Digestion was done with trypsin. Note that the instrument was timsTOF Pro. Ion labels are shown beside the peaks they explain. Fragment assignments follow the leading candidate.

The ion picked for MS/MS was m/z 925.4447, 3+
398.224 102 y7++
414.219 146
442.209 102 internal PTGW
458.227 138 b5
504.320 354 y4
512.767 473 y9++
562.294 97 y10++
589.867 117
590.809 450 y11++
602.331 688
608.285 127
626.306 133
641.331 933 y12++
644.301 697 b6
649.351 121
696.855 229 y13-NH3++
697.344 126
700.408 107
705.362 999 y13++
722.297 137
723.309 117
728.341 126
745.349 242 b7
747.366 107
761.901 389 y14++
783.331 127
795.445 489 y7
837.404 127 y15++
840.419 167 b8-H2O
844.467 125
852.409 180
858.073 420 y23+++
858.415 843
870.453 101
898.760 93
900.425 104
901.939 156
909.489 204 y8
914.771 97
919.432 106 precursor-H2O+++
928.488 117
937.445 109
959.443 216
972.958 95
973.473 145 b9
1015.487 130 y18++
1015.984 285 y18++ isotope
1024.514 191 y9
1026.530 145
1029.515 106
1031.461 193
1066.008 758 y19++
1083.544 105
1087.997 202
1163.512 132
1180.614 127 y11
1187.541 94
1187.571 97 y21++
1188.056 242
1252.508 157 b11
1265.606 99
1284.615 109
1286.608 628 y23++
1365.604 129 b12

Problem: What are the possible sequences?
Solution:
1. TTPTGWTLDQC(+47.98)IQTGVDNPGHPFIK (prob. 0.90)